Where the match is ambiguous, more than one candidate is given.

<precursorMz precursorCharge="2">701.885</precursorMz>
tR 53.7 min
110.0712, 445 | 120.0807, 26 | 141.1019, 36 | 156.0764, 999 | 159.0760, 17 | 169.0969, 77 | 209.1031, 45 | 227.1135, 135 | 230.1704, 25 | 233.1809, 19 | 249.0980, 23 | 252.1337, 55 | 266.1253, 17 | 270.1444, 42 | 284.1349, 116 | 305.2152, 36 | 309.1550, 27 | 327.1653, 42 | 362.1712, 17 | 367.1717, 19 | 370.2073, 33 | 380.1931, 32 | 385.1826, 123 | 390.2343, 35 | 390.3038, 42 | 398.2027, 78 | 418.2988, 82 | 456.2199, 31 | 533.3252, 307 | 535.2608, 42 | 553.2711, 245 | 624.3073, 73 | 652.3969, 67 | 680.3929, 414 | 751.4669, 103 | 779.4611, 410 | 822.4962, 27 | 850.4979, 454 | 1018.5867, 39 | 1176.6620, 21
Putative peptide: (tmtpro)-LDFVAPATGAH [99%]
Modified residues: a TMTpro tag on the N-terminus
Chemical formula: C58[13C]7H100N14[15N]2O18
Calculated monoisotopic mass: 1401.7577 Da
Cleavages seen: 10 of 10
Source protein: U5 small nuclear ribonucleoprotein 200 kDa helicase (SNRNP200, O75643)
Organism: Homo sapiens
Precursor neutral mass: 1401.755 Da
Specificity: one end was not made by the enzyme
Order not shown by the fragments: none
Fragment assignments:
110.07 Imm-H
120.08 Imm-F
141.10 internal-AP-CO
156.08 y1
159.08 internal-TG
169.10 internal-AP
209.10 y2-H2O
227.11 y2
252.13 internal-PAT-H2O
266.13 y3-H2O
270.14 internal-PAT
284.13 y3
305.22 cleaved tag
327.17 internal-PATG
362.17 internal-DFV
367.17 y4-H2O
385.18 y4
390.30 a1
398.20 internal-PATGA
418.30 b1
456.22 y5
533.33 b2
535.26 y6-H2O
553.27 y6
624.31 y7
652.40 a3
680.39 b3
751.47 a4
779.46 b4
850.50 b5
1018.59 b7
1176.66 b9

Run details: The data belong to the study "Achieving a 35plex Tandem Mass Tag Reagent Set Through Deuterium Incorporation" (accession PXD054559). The sample was prepared from Homo sapiens. Recorded for this sample: material: cells. Proteins were cut into peptides with trypsin. Which fragmentation method? HCD.